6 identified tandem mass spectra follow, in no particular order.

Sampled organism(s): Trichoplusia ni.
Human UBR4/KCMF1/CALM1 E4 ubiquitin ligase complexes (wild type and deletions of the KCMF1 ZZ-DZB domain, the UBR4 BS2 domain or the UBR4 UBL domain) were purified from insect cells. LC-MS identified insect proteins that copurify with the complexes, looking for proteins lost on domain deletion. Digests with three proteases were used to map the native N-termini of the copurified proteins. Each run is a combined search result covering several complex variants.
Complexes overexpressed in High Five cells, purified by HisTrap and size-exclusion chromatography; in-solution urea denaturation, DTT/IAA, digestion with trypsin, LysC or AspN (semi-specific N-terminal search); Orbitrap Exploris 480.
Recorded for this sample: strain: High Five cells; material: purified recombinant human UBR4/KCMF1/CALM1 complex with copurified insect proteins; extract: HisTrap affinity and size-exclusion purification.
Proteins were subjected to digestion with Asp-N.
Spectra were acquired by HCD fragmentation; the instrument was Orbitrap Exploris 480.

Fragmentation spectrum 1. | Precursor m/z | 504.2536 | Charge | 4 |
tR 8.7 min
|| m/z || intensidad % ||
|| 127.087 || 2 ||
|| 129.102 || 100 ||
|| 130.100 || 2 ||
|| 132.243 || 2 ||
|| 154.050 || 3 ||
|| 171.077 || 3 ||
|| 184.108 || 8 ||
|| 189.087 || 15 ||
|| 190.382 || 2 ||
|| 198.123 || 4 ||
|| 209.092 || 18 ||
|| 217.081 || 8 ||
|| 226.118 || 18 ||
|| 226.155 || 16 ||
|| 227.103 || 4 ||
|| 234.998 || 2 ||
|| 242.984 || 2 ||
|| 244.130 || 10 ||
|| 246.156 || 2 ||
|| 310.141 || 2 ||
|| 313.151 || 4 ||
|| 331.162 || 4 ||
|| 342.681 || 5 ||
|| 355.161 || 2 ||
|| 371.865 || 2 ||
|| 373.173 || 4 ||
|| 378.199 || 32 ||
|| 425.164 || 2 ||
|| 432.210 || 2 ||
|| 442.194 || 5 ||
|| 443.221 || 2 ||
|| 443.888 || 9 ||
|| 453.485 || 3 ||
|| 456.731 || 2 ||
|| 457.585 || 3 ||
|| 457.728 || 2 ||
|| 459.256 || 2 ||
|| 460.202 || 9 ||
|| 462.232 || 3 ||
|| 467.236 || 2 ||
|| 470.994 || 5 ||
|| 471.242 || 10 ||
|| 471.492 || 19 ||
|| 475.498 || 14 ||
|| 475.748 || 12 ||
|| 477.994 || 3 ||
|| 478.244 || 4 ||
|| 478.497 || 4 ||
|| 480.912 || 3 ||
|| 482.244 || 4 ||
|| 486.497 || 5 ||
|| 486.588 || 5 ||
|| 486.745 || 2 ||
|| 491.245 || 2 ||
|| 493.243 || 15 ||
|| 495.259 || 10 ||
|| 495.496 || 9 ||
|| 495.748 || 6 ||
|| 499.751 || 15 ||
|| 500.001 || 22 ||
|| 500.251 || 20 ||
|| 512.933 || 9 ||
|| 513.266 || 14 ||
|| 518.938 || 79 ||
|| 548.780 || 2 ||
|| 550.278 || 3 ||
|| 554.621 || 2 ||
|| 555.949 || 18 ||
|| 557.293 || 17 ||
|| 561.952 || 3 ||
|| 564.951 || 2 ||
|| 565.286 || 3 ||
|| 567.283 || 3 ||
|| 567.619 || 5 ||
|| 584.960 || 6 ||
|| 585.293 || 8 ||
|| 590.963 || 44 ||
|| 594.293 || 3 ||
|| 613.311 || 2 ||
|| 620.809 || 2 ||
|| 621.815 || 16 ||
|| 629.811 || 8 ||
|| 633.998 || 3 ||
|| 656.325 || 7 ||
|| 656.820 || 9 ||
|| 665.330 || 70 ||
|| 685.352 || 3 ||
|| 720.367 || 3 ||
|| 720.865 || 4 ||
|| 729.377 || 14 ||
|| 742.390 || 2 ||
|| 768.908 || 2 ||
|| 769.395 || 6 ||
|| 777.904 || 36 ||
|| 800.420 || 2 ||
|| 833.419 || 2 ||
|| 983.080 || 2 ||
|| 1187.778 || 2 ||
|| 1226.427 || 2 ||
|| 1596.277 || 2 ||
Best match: DKSEPKSEKTEHRSERA [near certain]
PTMs: none
Theoretical neutral mass: 2012.9875 Da
Precursor error: -1.1 ppm
Intensity explained: 60%
Cleavages seen: 12 of 16
Residues whose order the peaks leave open: T10-E11, H12-R13, S14-E15, R16-A17
Peak identities:
246.156	y2
462.232	y4
378.199	y6++
493.243	y8++
557.293	y9++
371.865	y9+++
621.815	y10++
665.330	y11++
443.888	y11+++
729.377	y12++
486.588	y12+++
777.904	y13++
518.938	y13+++
561.952	y14+++
590.963	y15+++
475.498	y16++++
244.130	b2
331.162	b3
460.202	b4
685.352	b6
548.780	y9-NH3++
656.325	y11-H2O++
656.820	y11-NH3++
720.367	y12-H2O++
720.865	y12-NH3++
769.395	y13-NH3++
833.419	y14-H2O++
226.118	b2-H2O
227.103	b2-NH3
313.151	b3-H2O
442.194	b4-H2O
432.210	a4
499.751	precursor-H2O++++
500.001	precursor-NH3++++
189.087	int SE-CO
217.081	int SE
226.155	int PK
475.748	y16++++ 13C
500.251	precursor-NH3++++ 13C

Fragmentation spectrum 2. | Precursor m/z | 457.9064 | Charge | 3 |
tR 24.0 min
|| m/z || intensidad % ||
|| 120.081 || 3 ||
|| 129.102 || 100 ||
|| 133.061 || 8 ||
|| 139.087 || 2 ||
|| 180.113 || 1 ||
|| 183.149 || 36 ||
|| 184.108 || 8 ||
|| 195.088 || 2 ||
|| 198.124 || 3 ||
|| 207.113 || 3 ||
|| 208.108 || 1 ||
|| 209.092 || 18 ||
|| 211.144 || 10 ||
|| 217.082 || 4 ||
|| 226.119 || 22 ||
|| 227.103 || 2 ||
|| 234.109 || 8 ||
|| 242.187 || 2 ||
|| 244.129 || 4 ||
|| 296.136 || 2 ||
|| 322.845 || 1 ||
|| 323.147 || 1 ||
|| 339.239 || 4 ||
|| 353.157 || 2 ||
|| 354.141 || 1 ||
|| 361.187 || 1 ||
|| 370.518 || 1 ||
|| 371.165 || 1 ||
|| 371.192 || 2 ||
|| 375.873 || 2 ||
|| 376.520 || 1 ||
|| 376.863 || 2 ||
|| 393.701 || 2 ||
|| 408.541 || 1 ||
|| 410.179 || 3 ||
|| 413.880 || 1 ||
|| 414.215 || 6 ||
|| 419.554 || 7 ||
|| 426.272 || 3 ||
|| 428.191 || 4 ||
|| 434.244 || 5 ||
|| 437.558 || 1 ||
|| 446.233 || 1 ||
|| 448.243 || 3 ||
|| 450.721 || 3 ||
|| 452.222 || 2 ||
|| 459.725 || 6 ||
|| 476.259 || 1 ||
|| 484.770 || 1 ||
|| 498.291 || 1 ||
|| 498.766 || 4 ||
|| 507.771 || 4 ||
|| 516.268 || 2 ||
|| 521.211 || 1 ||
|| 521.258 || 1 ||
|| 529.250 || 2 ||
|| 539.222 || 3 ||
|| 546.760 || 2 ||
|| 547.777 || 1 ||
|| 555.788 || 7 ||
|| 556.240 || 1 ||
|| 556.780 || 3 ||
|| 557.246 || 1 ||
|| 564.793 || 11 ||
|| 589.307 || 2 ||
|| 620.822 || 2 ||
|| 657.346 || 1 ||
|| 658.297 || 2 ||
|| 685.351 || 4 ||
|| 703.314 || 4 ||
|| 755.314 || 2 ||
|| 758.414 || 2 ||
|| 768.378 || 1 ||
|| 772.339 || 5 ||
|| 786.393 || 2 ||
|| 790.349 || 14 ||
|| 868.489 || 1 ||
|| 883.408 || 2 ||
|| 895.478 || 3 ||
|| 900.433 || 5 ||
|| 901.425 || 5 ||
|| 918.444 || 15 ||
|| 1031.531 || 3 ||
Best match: DKPIKSFQGHTN [near certain]
PTMs: none
Theoretical neutral mass: 1370.6943 Da
Precursor error: +2.3 ppm
Intensity explained: 36%
Cleavages seen: 9 of 11
Residues whose order the peaks leave open: D1-K2, F7-Q8
Peak identities:
133.061	y1
234.109	y2
371.165	y3
428.191	y4
703.314	y6
790.349	y7
918.444	y8
459.725	y8++
1031.531	y9
516.268	y9++
564.793	y10++
376.863	y10+++
244.129	b2
217.082	y2-NH3
353.157	y3-H2O
354.141	y3-NH3
410.179	y4-H2O
539.222	y5-NH3
772.339	y7-H2O
900.433	y8-H2O
901.425	y8-NH3
450.721	y8-H2O++
555.788	y10-H2O++
226.119	b2-H2O
227.103	b2-NH3
296.136	int GHT
323.147	int QGH
339.239	int KPI
426.272	int PIKS
120.081	immonium F

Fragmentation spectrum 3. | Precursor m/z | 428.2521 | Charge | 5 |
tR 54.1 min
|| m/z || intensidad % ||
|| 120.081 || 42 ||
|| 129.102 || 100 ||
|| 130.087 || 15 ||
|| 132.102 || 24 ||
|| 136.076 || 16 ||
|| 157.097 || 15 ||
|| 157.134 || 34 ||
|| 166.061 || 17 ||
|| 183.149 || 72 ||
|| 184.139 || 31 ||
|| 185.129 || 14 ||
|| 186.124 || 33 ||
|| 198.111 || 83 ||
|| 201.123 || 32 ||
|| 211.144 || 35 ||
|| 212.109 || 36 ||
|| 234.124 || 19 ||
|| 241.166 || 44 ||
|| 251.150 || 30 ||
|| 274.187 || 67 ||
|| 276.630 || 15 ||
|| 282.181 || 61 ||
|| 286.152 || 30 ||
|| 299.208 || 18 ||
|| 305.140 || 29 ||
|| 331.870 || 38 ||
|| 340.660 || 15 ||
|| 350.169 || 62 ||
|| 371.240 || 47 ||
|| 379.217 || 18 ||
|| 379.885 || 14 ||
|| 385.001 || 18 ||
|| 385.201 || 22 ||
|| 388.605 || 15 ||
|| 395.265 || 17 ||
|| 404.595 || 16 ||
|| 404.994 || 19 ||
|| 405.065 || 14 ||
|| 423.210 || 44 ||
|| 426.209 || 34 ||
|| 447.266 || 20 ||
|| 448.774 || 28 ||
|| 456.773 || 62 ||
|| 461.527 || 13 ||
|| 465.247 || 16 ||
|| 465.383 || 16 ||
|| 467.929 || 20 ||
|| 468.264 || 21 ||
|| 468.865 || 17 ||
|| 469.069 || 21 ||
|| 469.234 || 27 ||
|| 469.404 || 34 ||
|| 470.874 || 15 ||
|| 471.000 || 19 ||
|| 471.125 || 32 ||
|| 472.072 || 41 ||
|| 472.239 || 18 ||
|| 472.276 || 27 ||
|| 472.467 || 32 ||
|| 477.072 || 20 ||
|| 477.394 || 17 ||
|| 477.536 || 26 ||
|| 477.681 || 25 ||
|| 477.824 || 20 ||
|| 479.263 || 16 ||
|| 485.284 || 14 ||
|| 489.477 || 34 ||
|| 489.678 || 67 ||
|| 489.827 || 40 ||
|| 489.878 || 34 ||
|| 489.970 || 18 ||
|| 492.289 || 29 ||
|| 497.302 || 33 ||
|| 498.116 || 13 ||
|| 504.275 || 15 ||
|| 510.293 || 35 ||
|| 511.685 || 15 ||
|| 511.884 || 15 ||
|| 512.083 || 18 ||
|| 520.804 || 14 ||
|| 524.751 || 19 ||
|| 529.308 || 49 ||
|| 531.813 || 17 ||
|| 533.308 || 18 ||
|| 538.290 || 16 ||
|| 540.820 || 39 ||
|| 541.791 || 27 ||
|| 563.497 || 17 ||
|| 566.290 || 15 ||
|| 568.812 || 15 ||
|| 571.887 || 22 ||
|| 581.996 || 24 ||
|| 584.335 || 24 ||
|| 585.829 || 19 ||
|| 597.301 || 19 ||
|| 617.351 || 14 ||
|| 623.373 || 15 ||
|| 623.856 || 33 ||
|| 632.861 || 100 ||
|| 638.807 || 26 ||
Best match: PLAIDLLHPSPASEKRKHK [near certain]
PTMs: none
Theoretical neutral mass: 2136.2168 Da
Precursor error: +3.4 ppm
Intensity explained: 27%
Cleavages seen: 11 of 18
Residues whose order the peaks leave open: P1-L2, S13-K19
Peak identities:
456.773	y7++
492.289	y8++
540.820	y9++
584.335	y10++
632.861	y11++
467.929	y12+++
211.144	b2
282.181	b3
395.265	b4
510.293	b5
623.373	b6
529.308	b10++
129.102	y1-H2O
130.087	y1-NH3
531.813	y9-H2O++
623.856	y11-H2O++
183.149	a2
479.263	int DLLH
468.264	y12+++ 13C

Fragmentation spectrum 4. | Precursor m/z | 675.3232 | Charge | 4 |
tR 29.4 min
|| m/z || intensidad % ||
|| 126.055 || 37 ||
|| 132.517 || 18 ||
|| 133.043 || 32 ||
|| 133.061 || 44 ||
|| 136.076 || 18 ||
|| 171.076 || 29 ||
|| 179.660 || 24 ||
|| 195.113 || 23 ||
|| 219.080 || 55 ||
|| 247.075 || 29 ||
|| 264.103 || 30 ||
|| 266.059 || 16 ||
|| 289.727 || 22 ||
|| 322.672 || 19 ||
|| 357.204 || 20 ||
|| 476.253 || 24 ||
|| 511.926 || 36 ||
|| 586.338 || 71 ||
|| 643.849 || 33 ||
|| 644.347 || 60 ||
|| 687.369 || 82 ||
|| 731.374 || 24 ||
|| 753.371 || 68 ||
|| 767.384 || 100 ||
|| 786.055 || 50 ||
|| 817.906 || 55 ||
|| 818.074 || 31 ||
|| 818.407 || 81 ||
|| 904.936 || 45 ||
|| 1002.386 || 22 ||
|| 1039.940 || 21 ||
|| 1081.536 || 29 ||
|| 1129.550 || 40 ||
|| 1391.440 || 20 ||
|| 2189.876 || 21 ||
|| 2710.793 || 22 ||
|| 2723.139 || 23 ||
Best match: DMPPPPSPASSTC(cam)SDTSTSHKRAKR [very likely]
PTMs: carbamidomethylation on C13
Theoretical neutral mass: 2697.2599 Da
Precursor error: +1.4 ppm
Intensity explained: 59%
Cleavages seen: 8 of 24
Residues whose order the peaks leave open: D1-M2, P5-A9, T16-R25
Peak identities:
586.338	y10++
643.849	y11++
687.369	y12++
767.384	y13++
511.926	y13+++
817.906	y14++
904.936	y16++
1129.550	y21++
753.371	y21+++
818.074	y23+++
247.075	b2
219.080	a2
195.113	int PP
476.253	int PPPPS
133.043	immonium C(cam)
818.407	y23+++ 13C

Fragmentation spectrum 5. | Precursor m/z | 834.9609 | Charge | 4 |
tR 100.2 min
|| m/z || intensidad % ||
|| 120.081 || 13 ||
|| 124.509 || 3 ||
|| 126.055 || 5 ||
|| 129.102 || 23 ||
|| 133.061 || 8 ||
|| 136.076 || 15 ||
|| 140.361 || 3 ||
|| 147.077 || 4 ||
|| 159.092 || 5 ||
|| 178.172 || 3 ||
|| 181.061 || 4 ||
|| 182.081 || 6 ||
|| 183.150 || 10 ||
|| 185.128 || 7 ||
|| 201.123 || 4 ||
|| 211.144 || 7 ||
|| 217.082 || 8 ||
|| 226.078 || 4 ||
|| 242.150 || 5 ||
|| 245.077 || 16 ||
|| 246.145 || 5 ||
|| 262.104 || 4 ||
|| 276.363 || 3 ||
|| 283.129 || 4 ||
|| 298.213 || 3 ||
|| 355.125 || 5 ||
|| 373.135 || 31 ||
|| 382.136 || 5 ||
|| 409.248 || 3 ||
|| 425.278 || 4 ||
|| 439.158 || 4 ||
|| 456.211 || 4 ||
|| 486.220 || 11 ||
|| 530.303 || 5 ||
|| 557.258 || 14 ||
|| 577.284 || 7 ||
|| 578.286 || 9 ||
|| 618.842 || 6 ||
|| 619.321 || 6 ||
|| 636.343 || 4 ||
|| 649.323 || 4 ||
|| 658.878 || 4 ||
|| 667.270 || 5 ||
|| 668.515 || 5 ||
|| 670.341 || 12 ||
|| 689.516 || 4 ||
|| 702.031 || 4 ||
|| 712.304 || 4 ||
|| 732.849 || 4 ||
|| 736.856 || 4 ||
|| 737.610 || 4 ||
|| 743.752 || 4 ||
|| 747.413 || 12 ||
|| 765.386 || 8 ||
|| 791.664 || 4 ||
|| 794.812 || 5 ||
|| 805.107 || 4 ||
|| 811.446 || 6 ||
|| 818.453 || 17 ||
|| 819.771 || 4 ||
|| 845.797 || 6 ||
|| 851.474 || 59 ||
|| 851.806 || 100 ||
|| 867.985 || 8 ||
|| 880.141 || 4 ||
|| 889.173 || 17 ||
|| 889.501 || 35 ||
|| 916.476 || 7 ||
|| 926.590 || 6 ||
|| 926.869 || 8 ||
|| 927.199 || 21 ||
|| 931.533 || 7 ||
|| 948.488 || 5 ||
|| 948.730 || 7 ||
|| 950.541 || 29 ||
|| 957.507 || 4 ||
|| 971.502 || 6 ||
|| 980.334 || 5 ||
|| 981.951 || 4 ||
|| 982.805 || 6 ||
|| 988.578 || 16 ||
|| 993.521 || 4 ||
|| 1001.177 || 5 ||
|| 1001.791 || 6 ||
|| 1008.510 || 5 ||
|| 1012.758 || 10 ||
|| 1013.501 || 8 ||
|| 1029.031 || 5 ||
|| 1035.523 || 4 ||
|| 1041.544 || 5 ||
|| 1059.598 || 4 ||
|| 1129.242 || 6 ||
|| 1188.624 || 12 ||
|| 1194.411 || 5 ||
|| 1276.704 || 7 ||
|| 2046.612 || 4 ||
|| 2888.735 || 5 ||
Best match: DEQIALLPPEQRASILMLKEQIAKSTQQR picked at isotope +2 [near certain]
PTMs: none
Theoretical neutral mass: 3333.8079 Da
Intensity explained: 52%
Cleavages seen: 14 of 28
Residues whose order the peaks leave open: D1-E2, P8-E10, Q11-L18, S25-R29
Peak identities:
619.321	y5
747.413	y6
818.453	y7
931.533	y8
1059.598	y9
530.303	y9++
1188.624	y10
658.878	y11++
743.752	y19+++
1276.704	y22++
851.474	y22+++
889.173	y23+++
926.869	y24+++
950.541	y25+++
245.077	b2
373.135	b3
486.220	b4
557.258	b5
670.341	b6
355.125	b3-H2O
217.082	a2
298.213	int IAL
851.806	y22+++ 13C
889.501	y23+++ 13C
927.199	y24+++ 13C

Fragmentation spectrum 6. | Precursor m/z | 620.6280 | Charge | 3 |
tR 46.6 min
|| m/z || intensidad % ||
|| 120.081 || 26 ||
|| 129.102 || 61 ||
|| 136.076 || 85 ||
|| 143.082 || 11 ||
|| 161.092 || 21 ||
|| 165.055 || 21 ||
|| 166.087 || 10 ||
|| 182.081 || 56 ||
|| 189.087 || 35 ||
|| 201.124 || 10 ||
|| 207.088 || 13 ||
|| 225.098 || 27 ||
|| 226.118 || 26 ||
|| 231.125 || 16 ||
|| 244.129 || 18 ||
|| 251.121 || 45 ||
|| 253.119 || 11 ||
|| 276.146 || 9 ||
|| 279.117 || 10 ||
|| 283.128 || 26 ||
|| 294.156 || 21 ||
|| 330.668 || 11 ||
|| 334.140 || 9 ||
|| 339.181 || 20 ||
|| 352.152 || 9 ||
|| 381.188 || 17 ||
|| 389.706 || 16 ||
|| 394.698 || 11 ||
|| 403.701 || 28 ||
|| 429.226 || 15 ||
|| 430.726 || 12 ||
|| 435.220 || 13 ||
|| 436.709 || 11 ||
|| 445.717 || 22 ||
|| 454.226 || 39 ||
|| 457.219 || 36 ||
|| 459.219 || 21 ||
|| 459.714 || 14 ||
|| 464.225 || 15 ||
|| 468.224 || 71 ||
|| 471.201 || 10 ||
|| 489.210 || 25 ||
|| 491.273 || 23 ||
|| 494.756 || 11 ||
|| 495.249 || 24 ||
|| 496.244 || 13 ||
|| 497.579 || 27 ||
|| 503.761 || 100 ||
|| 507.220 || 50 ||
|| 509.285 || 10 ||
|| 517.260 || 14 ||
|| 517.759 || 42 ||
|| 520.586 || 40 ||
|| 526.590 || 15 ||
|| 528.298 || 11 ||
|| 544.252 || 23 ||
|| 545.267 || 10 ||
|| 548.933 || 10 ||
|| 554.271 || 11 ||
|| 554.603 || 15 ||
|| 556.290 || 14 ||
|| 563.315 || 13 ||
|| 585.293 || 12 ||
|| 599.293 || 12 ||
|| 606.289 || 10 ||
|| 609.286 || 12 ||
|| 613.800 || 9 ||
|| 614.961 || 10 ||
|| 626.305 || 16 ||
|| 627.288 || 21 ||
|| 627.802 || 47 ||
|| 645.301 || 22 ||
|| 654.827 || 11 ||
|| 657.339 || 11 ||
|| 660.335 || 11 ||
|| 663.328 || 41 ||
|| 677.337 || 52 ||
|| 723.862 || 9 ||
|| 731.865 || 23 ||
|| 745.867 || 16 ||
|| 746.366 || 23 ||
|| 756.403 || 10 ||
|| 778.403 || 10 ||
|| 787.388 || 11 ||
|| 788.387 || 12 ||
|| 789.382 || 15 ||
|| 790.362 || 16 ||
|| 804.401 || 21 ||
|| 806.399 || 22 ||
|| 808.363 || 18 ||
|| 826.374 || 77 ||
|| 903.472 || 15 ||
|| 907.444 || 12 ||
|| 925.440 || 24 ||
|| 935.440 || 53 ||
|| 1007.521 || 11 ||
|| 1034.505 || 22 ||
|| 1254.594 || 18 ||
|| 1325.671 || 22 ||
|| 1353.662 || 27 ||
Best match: MFRKNEEVYGVHSTY [near certain]
PTMs: none
Theoretical neutral mass: 1858.8672 Da
Precursor error: -2.7 ppm
Intensity explained: 57%
Cleavages seen: 13 of 14
Residues whose order the peaks leave open: M1-F2
Peak identities:
182.081	y1
283.128	y2
507.220	y4
606.289	y5
826.374	y7
925.440	y8
279.117	b2
435.220	b3
563.315	b4
339.181	b5++
806.399	b6
403.701	b6++
935.440	b7
468.224	b7++
1034.505	b8
517.759	b8++
599.293	b9++
1254.594	b10
627.802	b10++
1353.662	b11
677.337	b11++
745.867	b12++
789.382	b13++
352.152	y3-H2O
489.210	y4-H2O
645.301	y6-H2O
808.363	y7-H2O
660.335	b5-NH3
330.668	b5-NH3++
788.387	b6-H2O
394.698	b6-H2O++
459.219	b7-H2O++
459.714	b7-NH3++
251.121	a2
778.403	a6
907.444	a7
1325.671	a11
614.961	precursor-NH3+++
161.092	int ST-CO
189.087	int ST
207.088	int HS-H2O
225.098	int HS
294.156	int GVH
381.188	int GVHS
457.219	int YGVH
120.081	immonium F
136.076	immonium Y
746.366	b12++ 13C